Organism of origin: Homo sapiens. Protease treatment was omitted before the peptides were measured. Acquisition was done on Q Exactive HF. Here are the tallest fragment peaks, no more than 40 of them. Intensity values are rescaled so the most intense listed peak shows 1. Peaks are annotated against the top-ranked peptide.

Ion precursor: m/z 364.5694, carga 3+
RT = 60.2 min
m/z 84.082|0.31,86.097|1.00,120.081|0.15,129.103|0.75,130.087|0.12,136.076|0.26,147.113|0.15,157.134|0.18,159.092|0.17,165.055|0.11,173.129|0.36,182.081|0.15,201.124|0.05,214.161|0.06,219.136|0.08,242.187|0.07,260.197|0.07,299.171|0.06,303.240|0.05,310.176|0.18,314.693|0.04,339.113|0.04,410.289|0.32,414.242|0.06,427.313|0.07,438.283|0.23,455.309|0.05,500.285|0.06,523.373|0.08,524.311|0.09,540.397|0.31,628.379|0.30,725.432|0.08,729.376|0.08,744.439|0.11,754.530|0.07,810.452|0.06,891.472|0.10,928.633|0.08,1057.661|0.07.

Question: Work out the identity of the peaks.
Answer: 182.081 -> y1 | 310.176 -> y2 | 524.311 -> y4 | 455.309 -> b4 | 438.283 -> b4-17 | 427.313 -> a4 | 84.082 -> immonium K-17 | 86.097 -> immonium L/I | 136.076 -> immonium Y

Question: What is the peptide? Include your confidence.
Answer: KRGILTLKY
Match confidence: near certain, 99%

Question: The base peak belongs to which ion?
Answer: The peak at m/z 86.097 is assigned to immonium L/I, which represents the immonium ion of leucine or isoleucine.